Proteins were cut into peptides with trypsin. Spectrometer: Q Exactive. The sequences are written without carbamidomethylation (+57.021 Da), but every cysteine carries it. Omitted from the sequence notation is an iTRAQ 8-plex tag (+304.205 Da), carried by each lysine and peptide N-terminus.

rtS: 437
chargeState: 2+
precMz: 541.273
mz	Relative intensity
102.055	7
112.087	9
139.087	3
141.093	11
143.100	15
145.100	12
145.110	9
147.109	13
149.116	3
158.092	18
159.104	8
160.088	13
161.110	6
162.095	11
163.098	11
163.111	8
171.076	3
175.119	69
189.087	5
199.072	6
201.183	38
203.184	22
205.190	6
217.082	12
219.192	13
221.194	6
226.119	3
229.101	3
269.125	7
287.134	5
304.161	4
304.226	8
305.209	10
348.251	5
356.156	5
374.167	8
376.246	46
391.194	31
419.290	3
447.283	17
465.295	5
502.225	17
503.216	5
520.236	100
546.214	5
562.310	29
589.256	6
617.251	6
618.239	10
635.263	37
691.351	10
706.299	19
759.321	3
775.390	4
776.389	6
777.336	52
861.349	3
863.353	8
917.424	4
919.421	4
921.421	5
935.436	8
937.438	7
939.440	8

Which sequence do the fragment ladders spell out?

At charge 2+, a precursor m/z of 541.273 gives a neutral mass of 1080.531 Da.

The y series is read from the C-terminus and starts from water plus a proton (19.018):
y1 175.119: +156.101 = R
y2 304.161: +129.042 = E
y3 391.194: +87.033 = S
y4 520.236: +129.042 = E
y5 635.263: +115.027 = D
y6 706.299: +71.036 = A
Last y ion to whole peptide (MH+): 375.24 = A with the terminal +304.21

b ions read from the N-terminal end; the starting point is a proton (1.007):
b1 376.246: +375.239 = A with the terminal +304.21
b2 447.283: +71.037 = A
b3 562.310: +115.027 = D
b4 691.351: +129.041 = E
End of the b ladder to MH+ - H2O: 372.18 = a mass that would fit W + W

Sequence matched: AADESER (theoretical mass 1080.535 Da).

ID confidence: almost certain
Fragment matches: 102.055 is imm. E, 112.087 is imm. R-NH3, 158.092 is y1-NH3, 175.119 is y1, 189.087 is internal ES-CO, 199.072 is internal ES-H2O, 217.082 is internal ES, 287.134 is y2-NH3, 304.161 is y2, 348.251 is a1, 374.167 is y3-NH3, 376.246 is b1, 391.194 is y3, 419.290 is a2, 447.283 is b2, 502.225 is y4-H2O, 520.236 is y4, 562.310 is b3, 617.251 is y5-H2O, 618.239 is y5-NH3, 635.263 is y5, 691.351 is b4, 706.299 is y6